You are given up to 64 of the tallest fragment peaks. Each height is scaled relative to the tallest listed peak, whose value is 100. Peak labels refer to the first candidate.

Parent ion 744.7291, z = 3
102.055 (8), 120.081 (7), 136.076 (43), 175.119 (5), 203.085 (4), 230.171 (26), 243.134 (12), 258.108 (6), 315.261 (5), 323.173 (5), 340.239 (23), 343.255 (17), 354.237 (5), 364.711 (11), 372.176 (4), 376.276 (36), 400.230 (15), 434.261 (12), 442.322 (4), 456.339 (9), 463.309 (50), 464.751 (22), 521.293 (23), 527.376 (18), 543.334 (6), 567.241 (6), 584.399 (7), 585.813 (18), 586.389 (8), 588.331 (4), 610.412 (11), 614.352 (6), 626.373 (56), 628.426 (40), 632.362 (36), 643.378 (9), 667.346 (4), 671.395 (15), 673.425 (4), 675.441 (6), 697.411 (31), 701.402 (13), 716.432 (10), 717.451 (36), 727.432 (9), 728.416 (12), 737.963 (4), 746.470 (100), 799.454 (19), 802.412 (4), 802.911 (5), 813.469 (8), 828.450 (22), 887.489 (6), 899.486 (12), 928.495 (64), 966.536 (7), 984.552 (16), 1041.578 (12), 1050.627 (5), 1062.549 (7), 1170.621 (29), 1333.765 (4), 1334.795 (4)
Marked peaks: 376.276: y1 +K[TMT6plex] | 463.309: y2 +S | 626.373: y3 +Y | 697.411: y4 +A | 828.450: y5 +M | 899.486: y6 +A | 1062.549: y7 +Y | 543.334: b3 +[TMT6plex]-AEL | 671.395: b4 +Q | 728.416: b5 +G | 799.454: b6 +A | 928.495: b7 +E | 1041.578: b8 +I | 1170.621: b9 +E | 258.108: int GAE | 372.176: int EIE | 102.055: imm E | 136.076: imm Y | 230.171: cleaved tag
ID: [TMT6plex]-AELQGAEIEYAMAYSK[TMT6plex] (confident, 99%)
Modified residues: a TMT 6/10/11-plex tag on the N-terminus and a TMT 6/10/11-plex tag on K16; Molecular formula: C94[13C]8H160N20[15N]2O31S; Theoretical neutral mass: 2231.1550 Da; Precursor mass error: +4.7 ppm; Bond coverage: 13 of 15; Source protein: Myeloid-derived growth factor (Mydgf, A0A8I5ZTQ0); Precursor neutral mass: 2231.165 Da

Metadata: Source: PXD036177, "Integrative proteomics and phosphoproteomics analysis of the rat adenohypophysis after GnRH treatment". Species of origin: Rattus norvegicus. Recorded for this sample: material: adenohypophysis; multiplexed conditions: negative control and GnRH (gonadorelin) treated. For digestion, trypsin was used. MS2 spectra: HCD, acquired on Q Exactive HF.